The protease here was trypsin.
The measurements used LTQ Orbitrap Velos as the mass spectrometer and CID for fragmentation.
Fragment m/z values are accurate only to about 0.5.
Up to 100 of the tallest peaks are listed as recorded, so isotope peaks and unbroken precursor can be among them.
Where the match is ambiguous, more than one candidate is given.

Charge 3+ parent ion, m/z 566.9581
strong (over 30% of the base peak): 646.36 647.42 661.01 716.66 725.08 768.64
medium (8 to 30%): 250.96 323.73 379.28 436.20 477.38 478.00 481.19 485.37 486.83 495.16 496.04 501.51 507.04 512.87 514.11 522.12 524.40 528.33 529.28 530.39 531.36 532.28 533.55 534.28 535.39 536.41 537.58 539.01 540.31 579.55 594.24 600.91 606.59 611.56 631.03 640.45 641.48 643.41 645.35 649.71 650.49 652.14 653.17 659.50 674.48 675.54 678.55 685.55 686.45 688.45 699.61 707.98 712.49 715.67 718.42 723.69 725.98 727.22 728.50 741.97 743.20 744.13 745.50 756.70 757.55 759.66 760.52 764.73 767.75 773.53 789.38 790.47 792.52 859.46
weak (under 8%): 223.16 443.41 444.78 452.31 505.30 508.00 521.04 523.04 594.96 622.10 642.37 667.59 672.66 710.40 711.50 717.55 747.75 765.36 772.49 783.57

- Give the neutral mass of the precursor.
  The calculation (m/z − 1.00728) × 3 returns 1697.852 Da.

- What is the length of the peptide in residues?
  The peptide has 14 residues.

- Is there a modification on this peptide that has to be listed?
  Yes, this peptide carries a heavy SILAC label on R14.

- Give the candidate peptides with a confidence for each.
  YSQYNALNVPLHNR[+10.0083]
Assignment confidence: firm, 99%
Could also be: none in contention

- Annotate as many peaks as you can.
  436.20 -> y3 +HNR[+10.0083], 646.36 -> y5 +PL, 745.50 -> y6 +V, 859.46 -> y7 +N, 486.83 -> y8²⁺ +L, 579.55 -> y10²⁺ +NA, 661.01 -> y11²⁺ +Y, 725.08 -> y12²⁺ +Q, 768.64 -> y13²⁺ +S, 250.96 -> b2 +YS, 379.28 -> b3 +Q, 223.16 -> a2, 647.42 -> y5 isotope

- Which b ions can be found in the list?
  b2 and b3.

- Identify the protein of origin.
  Protein phosphatase 1 regulatory subunit 21 (PPP1R21, Q6ZMI0), residues 233 to 246.